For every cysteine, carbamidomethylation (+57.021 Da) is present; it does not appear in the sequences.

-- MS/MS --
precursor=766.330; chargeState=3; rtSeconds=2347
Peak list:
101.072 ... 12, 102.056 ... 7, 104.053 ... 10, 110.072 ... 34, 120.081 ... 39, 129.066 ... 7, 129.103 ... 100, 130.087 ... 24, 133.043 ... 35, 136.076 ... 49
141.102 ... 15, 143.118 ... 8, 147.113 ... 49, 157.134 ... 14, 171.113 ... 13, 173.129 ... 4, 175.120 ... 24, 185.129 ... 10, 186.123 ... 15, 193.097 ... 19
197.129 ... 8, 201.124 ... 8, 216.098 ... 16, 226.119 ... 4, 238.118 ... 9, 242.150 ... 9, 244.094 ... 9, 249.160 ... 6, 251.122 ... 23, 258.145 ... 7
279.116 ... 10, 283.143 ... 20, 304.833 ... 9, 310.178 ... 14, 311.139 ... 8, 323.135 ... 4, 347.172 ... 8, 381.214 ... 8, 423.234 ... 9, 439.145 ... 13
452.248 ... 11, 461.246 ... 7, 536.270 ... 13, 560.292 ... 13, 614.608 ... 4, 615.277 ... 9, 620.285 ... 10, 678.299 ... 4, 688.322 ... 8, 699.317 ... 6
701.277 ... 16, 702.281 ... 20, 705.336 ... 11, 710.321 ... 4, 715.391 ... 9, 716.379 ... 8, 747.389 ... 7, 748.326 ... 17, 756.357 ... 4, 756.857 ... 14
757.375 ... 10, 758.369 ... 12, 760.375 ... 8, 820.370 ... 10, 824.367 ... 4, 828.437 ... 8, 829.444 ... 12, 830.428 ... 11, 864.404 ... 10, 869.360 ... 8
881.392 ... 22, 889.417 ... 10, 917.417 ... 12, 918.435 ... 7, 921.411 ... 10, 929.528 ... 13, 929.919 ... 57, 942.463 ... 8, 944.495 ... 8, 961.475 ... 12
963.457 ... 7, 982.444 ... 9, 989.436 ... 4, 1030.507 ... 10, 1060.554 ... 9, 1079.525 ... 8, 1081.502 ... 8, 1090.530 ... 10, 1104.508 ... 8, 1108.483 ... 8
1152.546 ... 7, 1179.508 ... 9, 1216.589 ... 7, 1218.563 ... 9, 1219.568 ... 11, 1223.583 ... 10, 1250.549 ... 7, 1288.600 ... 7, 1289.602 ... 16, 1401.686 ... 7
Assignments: y1 +R 175.120, y3 +FT 423.234, y4 +H 560.292, y6 +EA 760.375, y7 +E 889.417, y9 +SQ 1104.508, y10 +N 1218.563, y11 +A 1289.602, y17^2 881.392, y18^2 +P 929.919, y18^3 620.285, b2 +MF 279.116, b3 +C 439.145, y18-NH3^2 921.411, b6-H2O 702.281, a2 251.122, int GSA 216.098, immonium Q 101.072, immonium E 102.056, immonium M 104.053, immonium H 110.072, immonium F 120.081, immonium C(cam) 133.043, y10 13C 1219.568
ID: MFCPPSGSGSANSQEEAHFTR
Chance of being right: 99%
Molecular formula: C95H141N29O34S2
Monoisotopic mass: 2295.9637 Da
Bonds covered: 11 of 20
Taxon: Homo sapiens
Measured neutral mass: 2295.968 Da

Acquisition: The analysed material came from Homo sapiens. Sample details: material: liver tissue; method: LC-MS/MS, Q Exactive HF. Digestion of the proteins employed trypsin. Fragmentation mode: HCD.